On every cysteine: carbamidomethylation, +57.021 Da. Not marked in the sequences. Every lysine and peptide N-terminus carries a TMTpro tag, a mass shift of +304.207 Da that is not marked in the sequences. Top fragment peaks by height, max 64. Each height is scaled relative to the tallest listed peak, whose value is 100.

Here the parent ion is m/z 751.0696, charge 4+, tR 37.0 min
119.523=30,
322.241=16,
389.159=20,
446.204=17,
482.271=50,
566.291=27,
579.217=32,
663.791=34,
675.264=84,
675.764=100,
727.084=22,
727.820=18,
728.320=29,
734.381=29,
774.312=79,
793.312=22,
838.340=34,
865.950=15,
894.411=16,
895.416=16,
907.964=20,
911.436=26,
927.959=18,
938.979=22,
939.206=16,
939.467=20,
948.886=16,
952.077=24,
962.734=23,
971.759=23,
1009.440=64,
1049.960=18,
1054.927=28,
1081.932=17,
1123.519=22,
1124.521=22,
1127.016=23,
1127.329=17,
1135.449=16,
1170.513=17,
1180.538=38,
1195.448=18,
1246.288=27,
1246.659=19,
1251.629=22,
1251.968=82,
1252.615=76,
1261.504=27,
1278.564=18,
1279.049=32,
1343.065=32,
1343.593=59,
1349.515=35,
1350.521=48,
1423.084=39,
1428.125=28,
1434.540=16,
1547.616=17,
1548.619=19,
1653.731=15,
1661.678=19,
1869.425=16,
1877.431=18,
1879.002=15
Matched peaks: {"446.204": "int. PGYQ", "482.271": "c1", "566.291": "b2", "579.217": "y4", "675.264": "y12 2+", "675.764": "y12 2+ isotope", "734.381": "b4", "774.312": "y14 2+", "793.312": "y6", "838.340": "y15 2+", "894.411": "b5", "895.416": "b5 isotope", "911.436": "c5", "1009.440": "b6", "1123.519": "c7", "1124.521": "c7 isotope", "1180.538": "c8", "1195.448": "y10", "1343.593": "c9", "1349.515": "y12", "1350.521": "y12 isotope", "1434.540": "z13", "1547.616": "y14", "1548.619": "y14 isotope"}
Assignment: CTPACDPGYQPTPGGGCQDVDECR
Certainty: 0.99
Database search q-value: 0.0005
Source protein: Latent-transforming growth factor beta-binding protein 4 (LTBP4, Q8N2S1)
Observed mass: 3000.249 Da

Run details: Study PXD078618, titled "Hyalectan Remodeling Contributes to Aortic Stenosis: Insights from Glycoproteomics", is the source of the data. Organism(s): Homo sapiens. Guanidine HCl extracts of valve leaflets; reduction, alkylation, trypsin/LysC digestion, C18 cleanup, TMTpro 16plex labelling, HILIC-Z glycopeptide enrichment into 16 fractions; nanoLC C18 on Orbitrap Ascend with HCD-alt-EThcD. Sample conditions: material: aortic valve leaflet; extract: guanidine HCl extract, glycopeptide enriched (HILIC-Z); multiplexed groups: control valve, noncalcified and calcified regions of diseased valve, pooled reference. Cleavage enzyme: trypsin. The spectra come from Orbitrap Ascend, and fragmentation was by EThcD.